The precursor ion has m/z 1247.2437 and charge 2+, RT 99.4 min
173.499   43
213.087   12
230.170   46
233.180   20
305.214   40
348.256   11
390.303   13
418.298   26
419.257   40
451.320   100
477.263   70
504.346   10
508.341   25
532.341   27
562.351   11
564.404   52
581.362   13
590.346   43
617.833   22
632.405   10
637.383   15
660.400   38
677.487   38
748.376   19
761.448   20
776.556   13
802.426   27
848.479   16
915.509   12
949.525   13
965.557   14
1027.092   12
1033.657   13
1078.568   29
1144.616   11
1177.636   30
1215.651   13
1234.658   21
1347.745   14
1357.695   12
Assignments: {"y1 +K[+304.2071]": 451.32, "y2 +L": 564.40, "y3 +L": 677.49, "y4 +V": 776.56, "y6 +EQ": 1033.66, "b1 +[+304.2071]-N": 419.26, "b2 +L": 532.34, "b3 +Q": 660.40, "b4 +T": 761.45, "b5 +S": 848.48, "b6 +T": 949.53, "b7 +E": 1078.57, "b8 +V": 1177.64, "b9 +G": 1234.66, "b10 +L": 1347.75, "a2": 504.35, "a3": 632.41, "whole tag": 305.21}
Candidate peptides:
- [+304.2071]-NLQTSTEVGLIEQVLLK[+304.2071] [0.99]
Chemical formula: C99[13C]14H195N23[15N]4O34; Backbone bonds with an ion: 15 of 16; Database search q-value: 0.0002; Protein: Neurobeachin (Nbea, A0A8I6AP41); Protein positions: 142-158; Neutral mass: 2492.473 Da; Order not fixed by the main ion series: E12-Q13

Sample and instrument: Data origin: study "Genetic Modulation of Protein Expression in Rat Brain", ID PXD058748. The sample was prepared from Rattus norvegicus. Sample conditions: material: whole brain. Proteins were subjected to digestion with trypsin. Run on Orbitrap Fusion, fragmented with HCD.